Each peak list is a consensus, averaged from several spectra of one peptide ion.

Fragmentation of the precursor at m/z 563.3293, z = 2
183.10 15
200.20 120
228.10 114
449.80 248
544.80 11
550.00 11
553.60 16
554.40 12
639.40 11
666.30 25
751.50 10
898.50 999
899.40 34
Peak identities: 898.50 -> y8 | 449.80 -> y8++ | 228.10 -> b2 | 751.50 -> b7 | 200.20 -> a2 | 899.40 -> y8 13C
First choice: NIPVEVVDLK
P(correct): 0.90
Close rivals: -
Elemental formula: C51H88N12O16; Bond coverage: 2 of 9; Protein match: Eukaryotic translation initiation factor 3 subunit B (SPAC25G10.08, Q10425); Protein positions: 447-456; Organism: Schizosaccharomyces pombe; Order not shown by the fragments: N1-I2, P3-V7, D8-K10

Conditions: Sample origin: Schizosaccharomyces pombe. Frag. method: CID. Fragment masses are of low resolution, good to about 0.5 m/z.